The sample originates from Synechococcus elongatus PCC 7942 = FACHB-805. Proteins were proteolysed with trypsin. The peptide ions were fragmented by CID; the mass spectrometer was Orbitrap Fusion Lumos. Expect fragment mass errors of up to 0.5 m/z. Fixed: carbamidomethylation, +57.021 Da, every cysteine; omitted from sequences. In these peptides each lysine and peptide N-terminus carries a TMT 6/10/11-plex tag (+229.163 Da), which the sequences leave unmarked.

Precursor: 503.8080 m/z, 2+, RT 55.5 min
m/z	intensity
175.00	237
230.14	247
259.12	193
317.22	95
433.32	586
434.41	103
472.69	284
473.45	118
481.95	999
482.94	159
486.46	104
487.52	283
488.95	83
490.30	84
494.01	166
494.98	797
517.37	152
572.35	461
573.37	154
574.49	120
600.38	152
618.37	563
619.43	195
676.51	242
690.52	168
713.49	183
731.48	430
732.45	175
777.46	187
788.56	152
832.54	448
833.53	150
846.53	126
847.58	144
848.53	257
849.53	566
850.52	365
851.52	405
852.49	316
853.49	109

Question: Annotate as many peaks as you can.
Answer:
- y1, 175.00
- y2-NH3, 259.12
- b1, 317.22
- y4, 490.30
- prec-H2O++, 494.98
- b3, 517.37
- y5-NH3, 572.35
- y5-NH3 isotope, 573.37
- b4-H2O, 600.38
- b4, 618.37
- b4 isotope, 619.43
- y6, 690.52
- b5-H2O, 713.49
- b5, 731.48
- b5 isotope, 732.45
- b6, 832.54
- b6 isotope, 833.53

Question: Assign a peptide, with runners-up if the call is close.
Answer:
  STVTITR, 98%

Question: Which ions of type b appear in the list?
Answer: b1, b3, b4, b5 and b6.

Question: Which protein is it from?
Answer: Uncharacterized protein (SEA0044, Q8GIS8), residues 144 to 150.

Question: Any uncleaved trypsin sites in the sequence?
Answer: None present.

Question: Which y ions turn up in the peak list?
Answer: y1, y4 and y6.